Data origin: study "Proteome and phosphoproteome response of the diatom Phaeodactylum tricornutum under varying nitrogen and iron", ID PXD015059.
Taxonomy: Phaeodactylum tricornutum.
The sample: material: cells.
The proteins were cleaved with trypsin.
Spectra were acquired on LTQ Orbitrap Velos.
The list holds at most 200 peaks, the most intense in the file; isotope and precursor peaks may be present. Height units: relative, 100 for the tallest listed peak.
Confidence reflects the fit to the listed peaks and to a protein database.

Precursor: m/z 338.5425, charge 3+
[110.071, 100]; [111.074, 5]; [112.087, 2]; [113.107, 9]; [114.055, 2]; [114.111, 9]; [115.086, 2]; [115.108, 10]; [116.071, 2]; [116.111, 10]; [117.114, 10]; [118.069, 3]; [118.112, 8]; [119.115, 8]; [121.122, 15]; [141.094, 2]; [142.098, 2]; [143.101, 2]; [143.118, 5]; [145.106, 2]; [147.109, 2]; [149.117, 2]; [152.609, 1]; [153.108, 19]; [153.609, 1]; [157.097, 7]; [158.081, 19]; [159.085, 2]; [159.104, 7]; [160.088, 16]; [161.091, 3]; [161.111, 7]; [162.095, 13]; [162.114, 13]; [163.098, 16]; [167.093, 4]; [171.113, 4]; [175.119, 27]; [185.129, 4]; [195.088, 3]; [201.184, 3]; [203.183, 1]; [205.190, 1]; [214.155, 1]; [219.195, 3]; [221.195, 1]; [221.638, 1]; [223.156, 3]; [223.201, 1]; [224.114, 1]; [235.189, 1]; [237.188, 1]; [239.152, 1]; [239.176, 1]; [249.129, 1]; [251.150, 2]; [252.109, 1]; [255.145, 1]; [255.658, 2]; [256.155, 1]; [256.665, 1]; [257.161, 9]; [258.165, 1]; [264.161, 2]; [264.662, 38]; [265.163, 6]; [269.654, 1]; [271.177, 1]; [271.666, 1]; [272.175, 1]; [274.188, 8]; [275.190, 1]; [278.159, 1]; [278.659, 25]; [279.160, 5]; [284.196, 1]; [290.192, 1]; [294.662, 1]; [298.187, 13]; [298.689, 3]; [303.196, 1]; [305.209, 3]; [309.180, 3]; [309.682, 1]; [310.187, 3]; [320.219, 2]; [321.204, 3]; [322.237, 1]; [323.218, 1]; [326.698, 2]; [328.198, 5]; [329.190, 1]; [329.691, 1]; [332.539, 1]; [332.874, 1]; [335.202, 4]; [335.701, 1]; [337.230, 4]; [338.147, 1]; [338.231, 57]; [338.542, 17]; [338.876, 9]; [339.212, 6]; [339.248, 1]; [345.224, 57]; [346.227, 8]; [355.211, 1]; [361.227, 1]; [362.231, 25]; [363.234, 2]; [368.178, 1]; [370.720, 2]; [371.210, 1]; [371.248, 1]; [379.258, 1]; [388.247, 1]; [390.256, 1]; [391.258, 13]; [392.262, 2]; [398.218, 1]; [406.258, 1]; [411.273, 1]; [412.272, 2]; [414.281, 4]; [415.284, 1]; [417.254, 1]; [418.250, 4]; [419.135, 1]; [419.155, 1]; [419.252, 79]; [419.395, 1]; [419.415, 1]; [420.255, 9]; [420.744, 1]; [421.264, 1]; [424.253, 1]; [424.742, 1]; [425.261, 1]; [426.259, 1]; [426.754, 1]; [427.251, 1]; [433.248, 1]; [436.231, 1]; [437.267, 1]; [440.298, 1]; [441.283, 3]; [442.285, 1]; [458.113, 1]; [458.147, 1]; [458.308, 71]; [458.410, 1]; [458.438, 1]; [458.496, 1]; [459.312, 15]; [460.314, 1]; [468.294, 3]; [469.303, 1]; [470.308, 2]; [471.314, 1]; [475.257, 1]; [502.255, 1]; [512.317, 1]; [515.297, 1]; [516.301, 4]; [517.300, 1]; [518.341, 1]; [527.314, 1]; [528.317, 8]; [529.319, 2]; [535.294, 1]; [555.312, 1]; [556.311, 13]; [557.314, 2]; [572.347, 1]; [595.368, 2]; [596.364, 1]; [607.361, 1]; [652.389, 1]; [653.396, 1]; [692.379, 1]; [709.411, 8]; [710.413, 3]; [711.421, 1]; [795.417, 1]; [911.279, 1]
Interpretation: [iTRAQ8plex]-GGHLAVR, probability 0.98
Chemical formula: C37[13C]7H76N15[15N]O11
Matched intensity: 64%
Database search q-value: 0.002
Protein match: UDP-Glucose-Pyrophosphorylase/Phosphoglucomutase (UGP/PGM, B7GE51)
Residues: 246-252
Neutral mass: 1012.606 Da
Peak assignments:
110.07 Imm-H
111.07 Imm-H 13C
112.09 Imm-R-NH3
113.11 reporter ion
114.11 reporter ion
115.11 reporter ion
116.11 reporter ion
117.11 reporter ion
118.11 reporter ion
119.12 reporter ion
121.12 reporter ion
143.12 internal AV-CO
167.09 internal GH-CO
171.11 internal AV
175.12 y1+
185.13 internal LA
195.09 internal GH
223.16 internal HL-CO
251.15 internal HL
257.16 y2-NH3+
258.17 y2-NH3+ 13C
269.65 b3-H2O++
274.19 y2+
275.19 y2+ 13C
278.66 b3++
279.16 b3++ 13C
284.20 internal LAV
298.19 y5++
298.69 y5++ 13C
326.70 y6++
328.20 y3-NH3+
332.54 p-H2O+++
332.87 p-H2O+++ 13C
335.20 b4++
335.70 b4++ 13C
338.54 p+++
338.88 p+++ 13C
339.21 p+++ 13C2
345.22 y3+
346.23 y3+ 13C
362.23 b1+
363.23 b1+ 13C
370.72 b5++
391.26 a2+
392.26 a2+ 13C
419.25 b2+
420.26 b2+ 13C
440.30 y4-H2O+
441.28 y4-NH3+
442.29 y4-NH3+ 13C
458.31 y4+
528.32 a3+
529.32 a3+ 13C
556.31 b3+
557.31 b3+ 13C
595.37 y5+
652.39 y6+
653.40 y6+ 13C